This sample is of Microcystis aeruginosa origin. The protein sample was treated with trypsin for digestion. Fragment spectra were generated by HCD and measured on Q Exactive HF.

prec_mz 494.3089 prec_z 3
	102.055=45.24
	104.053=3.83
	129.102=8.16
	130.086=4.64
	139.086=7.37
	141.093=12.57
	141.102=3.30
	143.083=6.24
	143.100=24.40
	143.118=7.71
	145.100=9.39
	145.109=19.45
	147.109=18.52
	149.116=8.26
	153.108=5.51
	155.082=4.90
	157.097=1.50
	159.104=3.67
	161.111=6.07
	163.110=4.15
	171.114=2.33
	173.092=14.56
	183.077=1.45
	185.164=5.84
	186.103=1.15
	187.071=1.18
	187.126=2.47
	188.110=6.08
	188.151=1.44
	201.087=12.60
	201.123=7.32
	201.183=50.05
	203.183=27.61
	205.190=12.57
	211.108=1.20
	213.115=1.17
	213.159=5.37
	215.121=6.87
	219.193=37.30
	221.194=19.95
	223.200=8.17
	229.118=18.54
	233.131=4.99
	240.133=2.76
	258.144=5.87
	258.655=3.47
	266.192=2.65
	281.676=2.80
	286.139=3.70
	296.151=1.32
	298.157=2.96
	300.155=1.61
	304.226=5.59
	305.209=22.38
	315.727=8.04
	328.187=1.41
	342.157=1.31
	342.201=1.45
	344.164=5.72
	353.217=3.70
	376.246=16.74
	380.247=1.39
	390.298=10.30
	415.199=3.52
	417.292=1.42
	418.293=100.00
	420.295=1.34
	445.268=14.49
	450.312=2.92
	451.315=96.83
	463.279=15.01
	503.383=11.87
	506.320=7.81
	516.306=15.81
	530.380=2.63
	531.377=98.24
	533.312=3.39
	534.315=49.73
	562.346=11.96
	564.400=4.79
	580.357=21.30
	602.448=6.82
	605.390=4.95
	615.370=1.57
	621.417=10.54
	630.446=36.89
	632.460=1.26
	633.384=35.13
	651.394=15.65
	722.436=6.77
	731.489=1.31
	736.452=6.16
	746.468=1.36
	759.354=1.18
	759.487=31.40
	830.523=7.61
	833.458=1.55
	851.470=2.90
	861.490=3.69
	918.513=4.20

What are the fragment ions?
451.315 y(1) +K[iTRAQ8plex]; 580.357 y(2) +E; 651.394 y(3) +A; 722.436 y(4) +A; 851.470 y(5) +E; 418.293 b(1) +[iTRAQ8plex]-L; 531.377 b(2) +L; 630.446 b(3) +V; 759.487 b(4) +E; 830.523 b(5) +A; 562.346 y(2)-H2O; 281.676 y(2)-H2O²⁺; 633.384 y(3)-H2O; 833.458 y(5)-H2O; 390.298 a(1); 503.383 a(2); 602.448 a(3); 731.489 a(4); 173.092 int. EA-CO; 183.077 int. EA-H2O; 185.164 int. LV-CO; 201.087 int. EA; 201.123 int. VE-CO; 211.108 int. VE-H2O; 213.159 int. LV; 229.118 int. VE; 300.155 int. VEA; 342.201 int. LVE; 102.055 imm(E); 305.209 intact tag

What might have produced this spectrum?
- [iTRAQ8plex]-LLVEAAEK[iTRAQ8plex], probability 99%

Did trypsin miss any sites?
None were missed.

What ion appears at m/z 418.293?
m/z 418.293: b(1), the first residue (L), charge 1+.

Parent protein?
Argininosuccinate synthase (argG, B0JM14), residues 103 to 110.